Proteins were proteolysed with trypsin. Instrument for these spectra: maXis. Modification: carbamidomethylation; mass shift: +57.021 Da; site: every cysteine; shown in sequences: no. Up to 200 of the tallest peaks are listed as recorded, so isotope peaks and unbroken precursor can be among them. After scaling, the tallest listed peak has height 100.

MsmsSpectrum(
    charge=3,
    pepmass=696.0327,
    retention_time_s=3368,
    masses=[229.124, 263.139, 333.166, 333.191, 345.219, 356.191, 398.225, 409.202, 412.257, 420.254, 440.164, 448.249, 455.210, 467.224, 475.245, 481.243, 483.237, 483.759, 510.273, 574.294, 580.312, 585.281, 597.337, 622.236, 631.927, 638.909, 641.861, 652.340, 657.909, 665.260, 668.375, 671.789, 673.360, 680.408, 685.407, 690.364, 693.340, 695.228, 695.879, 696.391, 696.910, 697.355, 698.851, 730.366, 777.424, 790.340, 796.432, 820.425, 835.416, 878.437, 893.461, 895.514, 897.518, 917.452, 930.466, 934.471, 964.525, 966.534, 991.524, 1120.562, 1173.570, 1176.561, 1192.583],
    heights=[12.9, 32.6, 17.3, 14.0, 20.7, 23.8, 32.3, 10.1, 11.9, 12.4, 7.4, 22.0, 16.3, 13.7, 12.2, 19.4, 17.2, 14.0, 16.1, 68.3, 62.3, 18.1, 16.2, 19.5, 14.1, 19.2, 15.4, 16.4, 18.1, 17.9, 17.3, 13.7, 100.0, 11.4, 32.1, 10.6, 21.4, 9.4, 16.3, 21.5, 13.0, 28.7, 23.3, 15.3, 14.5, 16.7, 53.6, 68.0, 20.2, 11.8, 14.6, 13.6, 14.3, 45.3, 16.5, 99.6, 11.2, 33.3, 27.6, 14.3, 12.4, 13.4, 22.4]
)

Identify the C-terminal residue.
R (arginine).

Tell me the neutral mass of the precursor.
The calculation (m/z − 1.00728) × 3 returns 2085.076 Da.

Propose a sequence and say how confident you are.
1. VAQNALAQVAWNFVNDGLR 99%

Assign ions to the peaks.
673.360 -> y6; 934.471 -> y8; 574.294 -> y5; 820.425 -> y7; 580.312 -> b6-NH3; 796.432 -> b8; 917.452 -> y8-NH3; 966.534 -> b10; 345.219 -> y3; 668.375 -> b7; 597.337 -> b6; 1120.562 -> y9; 467.224 -> b5-NH3; 895.514 -> b9; 1173.570 -> y10-H2O; 412.257 -> int. LAQV; 690.364 -> p-NH3+++

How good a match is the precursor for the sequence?
m/z calculated: 696.0325. Resulting error: +0.3 ppm.

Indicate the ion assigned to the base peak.
You are looking at y6 at m/z 673.360, which corresponds to the last 6 residues (VNDGLR), charge 1+.